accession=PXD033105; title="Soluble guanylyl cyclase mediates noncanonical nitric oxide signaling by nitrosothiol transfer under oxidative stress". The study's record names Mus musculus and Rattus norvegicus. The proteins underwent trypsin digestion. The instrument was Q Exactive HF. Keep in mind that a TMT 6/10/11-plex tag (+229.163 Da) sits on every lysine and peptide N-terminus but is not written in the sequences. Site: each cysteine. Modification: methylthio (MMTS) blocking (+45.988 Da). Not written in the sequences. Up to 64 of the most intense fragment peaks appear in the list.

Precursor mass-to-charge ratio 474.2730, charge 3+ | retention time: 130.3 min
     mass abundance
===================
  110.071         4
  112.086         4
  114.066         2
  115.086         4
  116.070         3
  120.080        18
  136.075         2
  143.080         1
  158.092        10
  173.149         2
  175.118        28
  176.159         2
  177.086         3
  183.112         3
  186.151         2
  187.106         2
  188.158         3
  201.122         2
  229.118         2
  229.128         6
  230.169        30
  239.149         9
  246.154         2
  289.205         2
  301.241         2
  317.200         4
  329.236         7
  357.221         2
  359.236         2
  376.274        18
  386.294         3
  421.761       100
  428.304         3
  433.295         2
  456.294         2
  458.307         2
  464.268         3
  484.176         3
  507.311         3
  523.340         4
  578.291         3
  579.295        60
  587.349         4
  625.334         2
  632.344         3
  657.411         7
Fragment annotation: 175.118 -> y1 +R | 246.154 -> y2 +A | 359.236 -> y3 +I | 458.307 -> y4 +V | 587.349 -> y5 +E | 421.761 -> y7^2 +VR | 317.200 -> b1 +S | 464.268 -> b2 +F | 579.295 -> b3 +D | 158.092 -> y1-17 | 229.128 -> y2-17 | 289.205 -> a1 | 201.122 -> internal EV-28 | 229.118 -> internal EV | 112.086 -> imm R-17 | 120.080 -> imm F | 230.169 -> intact tag
Best candidate: SFDVREVIAR (confidence 0.99)
Mods: only the fixed ones | Formula: C60[13C]4H106N17[15N]O18 | Calculated monoisotopic mass: 1419.8037 Da | Intensity explained: 72% | Stretches of unproven order: V4-R5